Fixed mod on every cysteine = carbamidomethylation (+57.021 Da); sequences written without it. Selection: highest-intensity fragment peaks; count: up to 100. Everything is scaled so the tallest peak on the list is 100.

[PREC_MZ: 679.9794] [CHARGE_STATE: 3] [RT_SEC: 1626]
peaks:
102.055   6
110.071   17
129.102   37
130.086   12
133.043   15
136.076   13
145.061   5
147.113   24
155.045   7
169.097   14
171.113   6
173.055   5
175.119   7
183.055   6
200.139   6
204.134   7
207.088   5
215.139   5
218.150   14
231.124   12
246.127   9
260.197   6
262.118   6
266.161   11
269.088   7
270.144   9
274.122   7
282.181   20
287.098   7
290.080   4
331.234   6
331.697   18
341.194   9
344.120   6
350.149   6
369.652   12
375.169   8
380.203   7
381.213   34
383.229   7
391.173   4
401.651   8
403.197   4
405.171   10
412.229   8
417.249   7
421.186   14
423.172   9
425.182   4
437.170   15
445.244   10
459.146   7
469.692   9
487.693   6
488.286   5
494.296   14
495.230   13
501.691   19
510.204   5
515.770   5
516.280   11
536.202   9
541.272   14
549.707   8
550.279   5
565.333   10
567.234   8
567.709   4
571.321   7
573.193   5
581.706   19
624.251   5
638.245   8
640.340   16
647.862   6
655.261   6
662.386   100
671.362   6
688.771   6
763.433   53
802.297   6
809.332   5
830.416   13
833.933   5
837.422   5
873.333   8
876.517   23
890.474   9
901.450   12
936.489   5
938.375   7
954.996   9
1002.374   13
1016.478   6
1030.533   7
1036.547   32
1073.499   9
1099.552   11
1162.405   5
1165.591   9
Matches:
1. KHNN(deam)CM(ox)AECLTPAIYAK: 90%
2. KHN(deam)NCM(ox)AECLTPAIYAK: 10%
Molecular formula: C85H136N24O28S3
Precursor mass error: +2.2 ppm
Share of listed intensity explained: 63%
Cleavages seen: 15 of 16
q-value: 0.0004
Source protein: Creatine kinase S-type, mitochondrial (CKMT2, P17540)
Fragment assignments for the first candidate:
y1: 147.113
y2: 218.150
y3: 381.213
y4: 494.296
y5: 565.333
y6: 662.386
y6 2+: 331.697
y7: 763.433
y8: 876.517
y9: 1036.547
y10: 1165.591
b2: 266.161
b3: 380.203
b4: 495.230
b5: 655.261
b6: 802.297
b6 2+: 401.651
b7: 873.333
b7 2+: 437.170
b8: 1002.374
b8 2+: 501.691
b9: 1162.405
b9 2+: 581.706
b10 2+: 638.245
b11 2+: 688.771
y1-H2O: 129.102
y1-NH3: 130.086
y2-H2O: 200.139
b7-CH4SO: 809.332
b8-CH4SO: 938.375
b9-NH3 2+: 573.193
internal PA: 169.097
internal LT: 215.139
internal CL-CO: 246.127
internal TPA: 270.144
internal CL: 274.122
internal PAI: 282.181
internal EC: 290.080
internal CLT: 375.169
internal LTPA: 383.229
internal PAIY: 445.244
internal PAIYA: 516.280
Imm-E: 102.055
Imm-H: 110.071
Imm-C(cam): 133.043
Imm-Y: 136.076

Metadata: Taxon: Homo sapiens. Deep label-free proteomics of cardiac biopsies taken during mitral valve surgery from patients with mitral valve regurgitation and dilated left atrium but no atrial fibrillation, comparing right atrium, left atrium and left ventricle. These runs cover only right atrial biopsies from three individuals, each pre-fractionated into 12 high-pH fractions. The sample: material: right atrium biopsy; clinical group: mitral valve regurgitation; fraction: 2. Digestion enzyme: trypsin. Acquired on Q Exactive with HCD.